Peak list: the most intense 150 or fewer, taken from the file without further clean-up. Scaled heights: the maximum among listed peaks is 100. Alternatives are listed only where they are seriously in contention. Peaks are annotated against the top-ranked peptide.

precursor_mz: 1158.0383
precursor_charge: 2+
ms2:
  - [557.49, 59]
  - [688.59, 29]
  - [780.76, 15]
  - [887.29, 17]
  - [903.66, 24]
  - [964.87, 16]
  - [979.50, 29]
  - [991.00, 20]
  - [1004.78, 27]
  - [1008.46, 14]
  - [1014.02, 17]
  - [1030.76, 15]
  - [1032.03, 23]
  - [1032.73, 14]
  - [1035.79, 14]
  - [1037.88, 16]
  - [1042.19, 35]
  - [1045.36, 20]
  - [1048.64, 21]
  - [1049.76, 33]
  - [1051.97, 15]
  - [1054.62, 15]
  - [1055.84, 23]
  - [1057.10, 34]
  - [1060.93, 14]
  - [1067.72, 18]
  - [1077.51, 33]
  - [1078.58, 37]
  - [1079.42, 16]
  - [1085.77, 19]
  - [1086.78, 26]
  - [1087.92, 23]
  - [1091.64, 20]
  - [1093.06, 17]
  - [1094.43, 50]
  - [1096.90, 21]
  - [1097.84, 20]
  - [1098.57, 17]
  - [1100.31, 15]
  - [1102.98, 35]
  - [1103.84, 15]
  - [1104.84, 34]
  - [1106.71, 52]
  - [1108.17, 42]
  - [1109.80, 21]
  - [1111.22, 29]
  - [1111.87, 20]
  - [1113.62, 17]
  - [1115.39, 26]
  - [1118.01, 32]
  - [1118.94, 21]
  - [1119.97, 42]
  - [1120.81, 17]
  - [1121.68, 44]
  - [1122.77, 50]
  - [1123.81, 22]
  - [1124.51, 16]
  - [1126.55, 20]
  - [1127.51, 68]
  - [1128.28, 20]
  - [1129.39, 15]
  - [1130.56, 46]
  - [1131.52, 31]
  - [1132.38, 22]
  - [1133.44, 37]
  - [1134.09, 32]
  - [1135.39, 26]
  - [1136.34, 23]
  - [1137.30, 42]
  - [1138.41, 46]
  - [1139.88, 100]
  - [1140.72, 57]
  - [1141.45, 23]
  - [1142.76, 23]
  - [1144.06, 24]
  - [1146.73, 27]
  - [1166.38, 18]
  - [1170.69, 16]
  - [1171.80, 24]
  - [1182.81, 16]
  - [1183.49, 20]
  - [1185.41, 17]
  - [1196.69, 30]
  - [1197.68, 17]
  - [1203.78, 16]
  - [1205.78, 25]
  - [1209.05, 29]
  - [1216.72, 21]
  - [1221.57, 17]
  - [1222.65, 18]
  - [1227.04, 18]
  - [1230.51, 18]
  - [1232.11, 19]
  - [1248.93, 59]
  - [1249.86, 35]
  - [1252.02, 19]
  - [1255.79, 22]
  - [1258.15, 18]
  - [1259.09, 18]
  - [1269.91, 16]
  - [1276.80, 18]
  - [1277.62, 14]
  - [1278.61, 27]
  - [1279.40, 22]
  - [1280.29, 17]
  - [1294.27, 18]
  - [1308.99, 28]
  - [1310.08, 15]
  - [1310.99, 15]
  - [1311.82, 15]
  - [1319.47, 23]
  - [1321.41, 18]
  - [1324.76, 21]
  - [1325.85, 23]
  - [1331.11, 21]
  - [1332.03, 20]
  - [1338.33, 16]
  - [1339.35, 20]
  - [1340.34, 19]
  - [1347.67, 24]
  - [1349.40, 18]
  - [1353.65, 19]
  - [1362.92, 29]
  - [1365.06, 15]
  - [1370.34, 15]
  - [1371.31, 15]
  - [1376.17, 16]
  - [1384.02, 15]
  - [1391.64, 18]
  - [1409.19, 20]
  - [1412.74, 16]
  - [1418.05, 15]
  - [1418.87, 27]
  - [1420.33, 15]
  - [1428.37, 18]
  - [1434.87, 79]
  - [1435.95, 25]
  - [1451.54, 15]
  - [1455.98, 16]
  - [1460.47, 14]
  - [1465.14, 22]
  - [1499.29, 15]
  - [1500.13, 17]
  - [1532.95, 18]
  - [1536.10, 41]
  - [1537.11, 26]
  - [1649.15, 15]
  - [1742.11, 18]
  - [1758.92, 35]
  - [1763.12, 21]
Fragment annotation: y5+ at 557.49, y6+ at 688.59, b7+ at 780.76, y8+ at 903.66, y9+ at 1004.78, b9-H2O+ at 1049.76, b9+ at 1067.72, y10+ at 1119.97, y10+ isotope at 1120.81, b10+ at 1196.69, b10+ isotope at 1197.68, y11+ at 1248.93, y11+ isotope at 1249.86, b12+ at 1412.74, y12+ at 1434.87, y12+ isotope at 1435.95, y13+ at 1536.10, y13+ isotope at 1537.11, y14+ at 1649.15, b15+ at 1758.92, y15+ at 1763.12
Call: SSTNYNLTWEDTSQMPATLR
Confidence: strong
PTMs: none | Elemental formula: C98H151N27O36S | Mass error: +3.7 ppm | Intensity explained: 18% | Cleavages seen: 10 of 19 | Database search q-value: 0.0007 | Order taken from the database: S1-Y5, S13-Q14, P16-R20

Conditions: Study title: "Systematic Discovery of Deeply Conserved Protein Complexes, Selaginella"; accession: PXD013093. Taxon: Selaginella moellendorffii. Sample conditions: run type: fraction series; material: green tissue; extract: native protein extract, size exclusion chromatography; fraction: SEC fraction 20. Proteins were subjected to digestion with trypsin. Data were collected on Orbitrap Fusion Lumos. Fragment m/z values are accurate only to about 0.5.